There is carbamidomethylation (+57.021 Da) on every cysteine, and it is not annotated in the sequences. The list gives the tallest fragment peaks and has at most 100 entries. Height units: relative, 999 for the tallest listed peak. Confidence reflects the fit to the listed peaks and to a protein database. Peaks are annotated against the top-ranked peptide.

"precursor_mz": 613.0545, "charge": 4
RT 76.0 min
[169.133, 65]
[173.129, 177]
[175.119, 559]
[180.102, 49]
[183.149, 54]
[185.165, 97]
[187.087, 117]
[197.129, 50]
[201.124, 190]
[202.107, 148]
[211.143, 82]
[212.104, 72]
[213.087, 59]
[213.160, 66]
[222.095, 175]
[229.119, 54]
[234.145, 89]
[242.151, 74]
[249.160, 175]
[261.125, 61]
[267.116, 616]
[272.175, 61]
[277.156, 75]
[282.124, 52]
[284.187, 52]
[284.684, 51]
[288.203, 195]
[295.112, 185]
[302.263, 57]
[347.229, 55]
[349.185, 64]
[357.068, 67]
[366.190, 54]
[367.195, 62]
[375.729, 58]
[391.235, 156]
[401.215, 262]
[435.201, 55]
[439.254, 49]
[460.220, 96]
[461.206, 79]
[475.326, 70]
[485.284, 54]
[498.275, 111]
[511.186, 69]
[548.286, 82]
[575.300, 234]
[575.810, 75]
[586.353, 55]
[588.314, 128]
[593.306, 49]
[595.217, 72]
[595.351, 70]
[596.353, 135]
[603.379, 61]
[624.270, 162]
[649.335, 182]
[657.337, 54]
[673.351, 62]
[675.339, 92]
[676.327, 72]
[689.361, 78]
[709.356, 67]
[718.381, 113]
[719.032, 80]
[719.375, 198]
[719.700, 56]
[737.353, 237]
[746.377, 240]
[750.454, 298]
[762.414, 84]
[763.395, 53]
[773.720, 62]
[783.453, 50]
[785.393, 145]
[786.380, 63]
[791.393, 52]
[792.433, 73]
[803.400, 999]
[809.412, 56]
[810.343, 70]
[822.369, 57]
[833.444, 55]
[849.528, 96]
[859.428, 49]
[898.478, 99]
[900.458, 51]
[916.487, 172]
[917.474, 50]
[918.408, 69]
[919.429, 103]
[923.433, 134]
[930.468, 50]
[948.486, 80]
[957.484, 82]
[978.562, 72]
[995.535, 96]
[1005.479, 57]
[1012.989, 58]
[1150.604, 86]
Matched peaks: y_2 +SK (234.15), y_3 +L (347.23), y_4 +K (475.33), y_5 +Q (603.38), y_6 +F (750.45), y_6^2 (375.73), y_7 +V (849.53), y_8 +E (978.56), y_10 +GD (1150.60), y_10^2 (575.81), y_11^2 +Y (657.34), y_13^2 +EE (786.38), y_16^2 +DKV (957.48), y_18^3 +IQ (719.03), b_2 +MY (295.11), y_5-NH3 (586.35), y_16-H2O^2 (948.49), y_17-NH3^2 (1012.99), a_2 (267.12)
Candidate sequences:
  MYIQDKVEEYGDEVFQKLSK [confident]
Modified residues: none
Monoisotopic mass: 2448.1883 Da
Precursor error: +0.3 ppm
Cleavages seen: 12 of 19
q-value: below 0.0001

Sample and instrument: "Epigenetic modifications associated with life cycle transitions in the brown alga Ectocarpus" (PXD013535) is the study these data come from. The sample comes from Ectocarpus siliculosus. Sample details: strain: Ec32; material: histones from isolated nuclei; extract: acid-extracted histones, SDS-PAGE gel band, protease digest. The proteins underwent trypsin digestion. Spectra were recorded on Q Exactive HF-X using HCD fragmentation.